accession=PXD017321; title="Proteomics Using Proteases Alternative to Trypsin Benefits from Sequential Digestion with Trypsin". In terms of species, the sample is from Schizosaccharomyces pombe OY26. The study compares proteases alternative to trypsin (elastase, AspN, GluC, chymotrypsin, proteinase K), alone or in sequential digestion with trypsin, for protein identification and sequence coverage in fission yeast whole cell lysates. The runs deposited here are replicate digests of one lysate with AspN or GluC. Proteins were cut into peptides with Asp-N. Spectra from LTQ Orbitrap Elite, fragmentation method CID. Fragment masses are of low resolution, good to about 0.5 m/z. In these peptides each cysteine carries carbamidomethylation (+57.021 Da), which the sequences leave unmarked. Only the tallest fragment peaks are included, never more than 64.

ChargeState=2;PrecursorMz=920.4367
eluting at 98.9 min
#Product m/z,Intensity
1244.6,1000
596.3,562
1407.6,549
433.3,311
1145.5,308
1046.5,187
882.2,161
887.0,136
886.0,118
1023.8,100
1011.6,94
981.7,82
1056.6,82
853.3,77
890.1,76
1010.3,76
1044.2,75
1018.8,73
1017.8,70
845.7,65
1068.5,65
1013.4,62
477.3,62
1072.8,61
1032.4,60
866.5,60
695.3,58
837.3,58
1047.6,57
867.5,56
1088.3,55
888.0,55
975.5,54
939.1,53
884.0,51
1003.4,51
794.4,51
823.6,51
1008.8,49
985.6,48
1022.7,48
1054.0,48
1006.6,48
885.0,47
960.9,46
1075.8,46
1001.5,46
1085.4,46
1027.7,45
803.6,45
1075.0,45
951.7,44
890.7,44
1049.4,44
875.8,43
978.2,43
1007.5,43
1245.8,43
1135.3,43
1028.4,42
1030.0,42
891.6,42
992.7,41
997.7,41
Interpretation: DYITEHSSLVVYPTDT
Confidence: highly likely
Monoisotopic mass: 1838.8574 Da
Precursor error: +0.8 ppm
Intensity explained: 49%
Cleavages seen: 4 of 15
Protein: Putative alpha,alpha-trehalose-phosphate synthase [UDP-forming] 106 kDa subunit (SPAC2E11.16c, O14081)
Residues whose order the peaks leave open: D1-L9, P13-T16
Peaks accounted for: 433.3: y4; 596.3: y5; 695.3: y6; 794.4: y7; 1028.4: b9-H2O; 1046.5: b9; 1047.6: b9 iso1; 1145.5: b10; 1244.6: b11; 1407.6: b12